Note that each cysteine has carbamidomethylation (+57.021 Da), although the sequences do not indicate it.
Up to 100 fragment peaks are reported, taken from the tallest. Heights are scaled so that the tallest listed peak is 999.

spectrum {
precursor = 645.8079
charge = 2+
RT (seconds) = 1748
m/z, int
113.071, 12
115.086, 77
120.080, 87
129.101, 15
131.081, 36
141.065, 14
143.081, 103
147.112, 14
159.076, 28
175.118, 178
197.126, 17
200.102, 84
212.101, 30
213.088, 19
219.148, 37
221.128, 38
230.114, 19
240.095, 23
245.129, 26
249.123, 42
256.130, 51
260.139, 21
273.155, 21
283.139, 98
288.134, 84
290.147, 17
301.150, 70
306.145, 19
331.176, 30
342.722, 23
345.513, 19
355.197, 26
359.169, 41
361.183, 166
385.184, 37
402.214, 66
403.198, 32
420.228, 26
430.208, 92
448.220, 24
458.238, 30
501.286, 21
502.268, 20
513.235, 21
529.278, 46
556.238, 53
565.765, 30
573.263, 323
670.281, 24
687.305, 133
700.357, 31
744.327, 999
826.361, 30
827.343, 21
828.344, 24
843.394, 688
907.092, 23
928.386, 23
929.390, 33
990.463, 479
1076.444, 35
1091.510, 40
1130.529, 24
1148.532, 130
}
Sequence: AAGTFVGNPDADR
Est. probability: 0.99
Calculated monoisotopic mass: 1289.6000 Da | Precursor error: +0.9 ppm | Species: Toxoplasma gondii | Order not fixed by the main ion series: P9-D10
Annotation:
115.086,a2+
120.080,Imm-F
131.081,int. GT-CO
141.065,int. GT-H2O
143.081,b2+
159.076,int. GT
175.118,y1+
200.102,b3+
212.101,int. NP
213.088,int. PD
221.128,int. TF-CO
230.114,int. AGT
249.123,int. TF
273.155,a4+
283.139,b4-H2O+
288.134,int. GTF-H2O
290.147,y2+
301.150,b4+
306.145,int. GTF
361.183,y3+
430.208,b5-H2O+
448.220,b5+
529.278,b6-H2O+
556.238,y5-NH3+
565.765,y11-H2O++
573.263,y5+
670.281,y6-NH3+
687.305,y6+
744.327,y7+
826.361,y8-NH3+
843.394,y8+
990.463,y9+
1091.510,y10+
1130.529,y11-H2O+
1148.532,y11+

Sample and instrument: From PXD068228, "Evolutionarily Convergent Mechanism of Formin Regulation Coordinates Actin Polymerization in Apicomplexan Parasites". The biological material was derived from Toxoplasma gondii ME49. Conditions of this sample: strain: ME49; extract: in-gel tryptic digest. The proteins had been digested by trypsin. The peptides were measured on Orbitrap Eclipse.